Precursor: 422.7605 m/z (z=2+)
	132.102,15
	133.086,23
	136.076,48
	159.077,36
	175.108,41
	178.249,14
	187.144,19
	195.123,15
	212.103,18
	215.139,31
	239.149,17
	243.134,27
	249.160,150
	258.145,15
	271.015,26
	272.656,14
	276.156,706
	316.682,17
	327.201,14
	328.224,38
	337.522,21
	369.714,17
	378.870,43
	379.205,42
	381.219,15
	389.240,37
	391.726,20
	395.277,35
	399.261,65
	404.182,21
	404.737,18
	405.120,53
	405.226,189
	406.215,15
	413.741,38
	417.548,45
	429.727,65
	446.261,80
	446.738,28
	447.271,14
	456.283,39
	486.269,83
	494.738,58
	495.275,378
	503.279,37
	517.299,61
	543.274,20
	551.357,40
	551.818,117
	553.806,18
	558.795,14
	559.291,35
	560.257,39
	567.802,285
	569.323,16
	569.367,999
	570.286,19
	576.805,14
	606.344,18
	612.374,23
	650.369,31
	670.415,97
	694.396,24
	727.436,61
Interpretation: TLLAGITGV [almost certain]
Mods: none | Chemical formula: C38H69N9O12 | Monoisotopic mass: 843.5066 Da | Error: -0.1 ppm | Species: Homo sapiens | Measured neutral mass: 843.506 Da | Order taken from the database: T1-L2
Ions assigned: int. TG = 159.077, y2 = 175.108, a2 = 187.144, b2 = 215.139, y3-H2O = 258.145, y3 = 276.156, b3 = 328.224, y4 = 389.240, b4 = 399.261, y5 = 446.261, b5 = 456.283, y6 = 517.299, b6-H2O = 551.357, b6 = 569.367, y7-H2O = 612.374, b7 = 670.415, b8 = 727.436

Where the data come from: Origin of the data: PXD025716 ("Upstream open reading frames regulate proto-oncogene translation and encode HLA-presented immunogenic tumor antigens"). Derived from Homo sapiens. Conditions of this sample: material: CD34-enriched hematopoietic progenitor cells from mobilized blood; clinical group: benign (no hematological malignancy); extract: HLA class I peptides (W6/32 immunoaffinity); method: nano-LC-MS/MS, Orbitrap Fusion Lumos, CID, positive. A protease was not used on the sample before the peptides were measured. MS/MS fragmentation: CID.